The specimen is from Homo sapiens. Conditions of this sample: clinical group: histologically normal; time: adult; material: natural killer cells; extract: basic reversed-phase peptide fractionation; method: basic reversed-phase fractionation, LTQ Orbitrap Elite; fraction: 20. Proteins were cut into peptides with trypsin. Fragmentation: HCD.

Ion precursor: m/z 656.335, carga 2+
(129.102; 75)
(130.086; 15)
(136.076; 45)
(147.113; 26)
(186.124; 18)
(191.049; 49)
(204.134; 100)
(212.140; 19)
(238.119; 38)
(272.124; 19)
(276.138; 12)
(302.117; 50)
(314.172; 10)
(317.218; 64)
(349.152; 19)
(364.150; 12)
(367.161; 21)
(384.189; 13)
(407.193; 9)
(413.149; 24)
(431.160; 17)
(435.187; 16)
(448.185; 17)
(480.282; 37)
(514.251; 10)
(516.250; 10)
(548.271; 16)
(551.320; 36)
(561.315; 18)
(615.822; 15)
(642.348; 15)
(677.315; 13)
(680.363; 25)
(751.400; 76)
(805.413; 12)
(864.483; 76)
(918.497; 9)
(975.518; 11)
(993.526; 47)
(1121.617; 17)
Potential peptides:
#1 [Carbamyl]-M[Oxidation]KEIAEAYLGK | 0.99
Molecular formula: C57H94N14O19S; Backbone bonds with an ion: 10 of 10; Stretches of unproven order: none
Explained peaks: 204.134 [y2], 864.483 [y8], 751.400 [y7], 129.102 [y1-H2O], 317.218 [y3], 302.117 [b2-NH3], 191.049 [b1], 993.526 [y9], 136.076 [Imm-Y], 480.282 [y4], 551.320 [y5], 147.113 [y1], 680.363 [y6], 272.124 [internal AEA], 186.124 [y2-H2O], 561.315 [y10++], 431.160 [b3-NH3], 448.185 [b3], 1121.617 [y10], 435.187 [internal AEAY], 130.086 [y1-NH3], 384.189 [b3-CH4SO], 364.150 [internal EAY], 975.518 [y9-H2O], 314.172 [internal EIA]